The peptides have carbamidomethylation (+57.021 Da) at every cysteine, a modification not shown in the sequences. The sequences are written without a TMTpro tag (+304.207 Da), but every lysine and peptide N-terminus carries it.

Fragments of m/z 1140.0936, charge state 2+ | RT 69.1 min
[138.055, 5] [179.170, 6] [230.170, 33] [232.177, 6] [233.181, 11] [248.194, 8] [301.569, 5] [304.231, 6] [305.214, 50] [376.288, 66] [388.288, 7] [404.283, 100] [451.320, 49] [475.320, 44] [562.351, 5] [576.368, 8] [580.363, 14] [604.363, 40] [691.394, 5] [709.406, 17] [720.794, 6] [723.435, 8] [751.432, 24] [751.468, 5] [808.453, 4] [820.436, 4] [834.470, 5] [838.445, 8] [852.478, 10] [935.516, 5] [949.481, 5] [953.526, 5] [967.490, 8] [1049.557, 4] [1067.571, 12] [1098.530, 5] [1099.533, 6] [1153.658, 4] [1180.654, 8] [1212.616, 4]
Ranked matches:
1. VAEFTTNLMEEEEK via the M+1 peak (confidence 90%)
Modified residues: only the fixed ones
Molecular formula: C87[13C]14H162N18[15N]4O34S
Bond coverage: 13 of 13
Marked peaks: 451.32 is y1, 580.36 is y2, 709.41 is y3, 838.45 is y4, 967.49 is y5, 1098.53 is y6, 404.28 is b1, 475.32 is b2, 604.36 is b3, 751.43 is b4, 852.48 is b5, 953.53 is b6, 1067.57 is b7, 1180.65 is b8, 562.35 is y2-H2O, 691.39 is y3-H2O, 820.44 is y4-H2O, 949.48 is y5-H2O, 834.47 is b5-H2O, 935.52 is b6-H2O, 1049.56 is b7-H2O, 376.29 is a1, 576.37 is a3, 723.44 is a4, 305.21 is cleaved tag, 1099.53 is y6 isotope

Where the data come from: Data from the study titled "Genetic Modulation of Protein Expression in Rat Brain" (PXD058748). Taxonomy: Rattus norvegicus. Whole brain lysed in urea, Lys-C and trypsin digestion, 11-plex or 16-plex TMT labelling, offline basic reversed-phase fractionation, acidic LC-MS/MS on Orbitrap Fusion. Recorded for this sample: material: whole brain. Protein digestion was performed with trypsin. Acquired on Orbitrap Fusion with HCD.